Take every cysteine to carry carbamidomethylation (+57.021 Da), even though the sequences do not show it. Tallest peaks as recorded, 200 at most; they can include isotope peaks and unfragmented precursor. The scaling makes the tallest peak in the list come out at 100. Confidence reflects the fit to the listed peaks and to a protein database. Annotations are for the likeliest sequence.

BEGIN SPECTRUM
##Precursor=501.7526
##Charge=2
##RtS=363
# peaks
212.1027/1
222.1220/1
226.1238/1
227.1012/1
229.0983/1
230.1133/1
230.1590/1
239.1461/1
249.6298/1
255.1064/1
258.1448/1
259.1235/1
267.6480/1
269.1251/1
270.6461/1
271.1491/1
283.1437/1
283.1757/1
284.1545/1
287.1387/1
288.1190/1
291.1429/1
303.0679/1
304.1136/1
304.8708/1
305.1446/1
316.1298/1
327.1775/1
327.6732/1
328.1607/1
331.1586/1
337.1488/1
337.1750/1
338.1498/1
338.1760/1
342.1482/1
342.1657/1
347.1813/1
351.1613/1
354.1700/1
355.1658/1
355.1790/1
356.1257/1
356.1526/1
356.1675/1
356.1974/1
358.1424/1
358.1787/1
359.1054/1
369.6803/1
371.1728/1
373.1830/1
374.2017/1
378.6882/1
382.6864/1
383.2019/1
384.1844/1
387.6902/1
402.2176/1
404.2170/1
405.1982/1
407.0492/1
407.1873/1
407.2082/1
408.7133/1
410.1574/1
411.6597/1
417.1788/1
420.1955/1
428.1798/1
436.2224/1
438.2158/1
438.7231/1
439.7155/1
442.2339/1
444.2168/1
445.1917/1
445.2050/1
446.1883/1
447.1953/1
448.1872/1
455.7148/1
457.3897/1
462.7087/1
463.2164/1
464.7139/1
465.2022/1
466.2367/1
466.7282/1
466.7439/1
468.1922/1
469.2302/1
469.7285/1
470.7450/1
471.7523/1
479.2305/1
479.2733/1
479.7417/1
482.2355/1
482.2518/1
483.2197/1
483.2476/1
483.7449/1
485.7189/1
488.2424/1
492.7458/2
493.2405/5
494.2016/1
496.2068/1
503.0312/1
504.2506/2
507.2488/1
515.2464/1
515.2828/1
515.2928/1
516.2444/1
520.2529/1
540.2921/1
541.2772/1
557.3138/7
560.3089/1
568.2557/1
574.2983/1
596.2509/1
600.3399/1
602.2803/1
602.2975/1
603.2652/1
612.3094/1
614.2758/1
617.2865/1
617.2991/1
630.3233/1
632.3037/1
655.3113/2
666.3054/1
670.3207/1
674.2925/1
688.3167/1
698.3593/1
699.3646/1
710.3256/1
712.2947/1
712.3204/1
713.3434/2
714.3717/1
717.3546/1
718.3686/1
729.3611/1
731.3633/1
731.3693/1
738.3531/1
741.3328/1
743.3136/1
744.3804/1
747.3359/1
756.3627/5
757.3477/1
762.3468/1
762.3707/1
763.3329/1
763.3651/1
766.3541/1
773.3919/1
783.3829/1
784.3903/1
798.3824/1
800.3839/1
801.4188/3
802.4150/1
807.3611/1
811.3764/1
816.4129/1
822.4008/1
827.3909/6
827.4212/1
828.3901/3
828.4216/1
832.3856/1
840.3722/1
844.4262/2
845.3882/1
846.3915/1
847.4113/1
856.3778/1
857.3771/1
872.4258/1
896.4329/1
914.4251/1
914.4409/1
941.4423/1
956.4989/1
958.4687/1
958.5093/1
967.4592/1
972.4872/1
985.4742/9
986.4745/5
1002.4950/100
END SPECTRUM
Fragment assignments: 557.3138 is y4 | 773.3919 is y6 | 844.4262 is y7 | 466.2367 is y8^2+ | 230.1133 is b3 | 331.1586 is b4 | 446.1883 is b5 | 602.2975 is b6 | 287.1387 is y2-17 | 383.2019 is y3-18 | 384.1844 is y3-17 | 540.2921 is y4-17 | 270.6461 is y4-17^2+ | 655.3113 is y5-17 | 327.6732 is y5-18^2+ | 328.1607 is y5-17^2+ | 756.3627 is y6-17 | 378.6882 is y6-17^2+ | 827.3909 is y7-17 | 914.4251 is y8-17 | 212.1027 is b3-18 | 428.1798 is b5-18 | 574.2983 is a6 | 492.7458 is parent-18^2+ | 493.2405 is parent-17^2+ | 1002.4950 is parent | 288.1190 is int. ATD | 373.1830 is int. TDR | 444.2168 is int. ATDR | 271.1491 is y4-17^2+ iso1 | 447.1953 is b5 iso1 | 828.3901 is y7-17 iso1
Peptide: ASATDRPER
Posterior probability: 0.90
PTMs: none
Precursor mass error: +1.6 ppm
Share of listed intensity explained: 63%
Organism: Caulobacter vibrioides
Neutral mass: 1001.491 Da

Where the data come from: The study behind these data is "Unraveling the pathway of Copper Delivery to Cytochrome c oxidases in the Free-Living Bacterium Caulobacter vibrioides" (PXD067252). The sample was sourced from Caulobacter vibrioides NA1000. Experimental condition: strain: NA1000; material: whole cells. The proteins had been digested by trypsin. These spectra were measured on timsTOF Pro.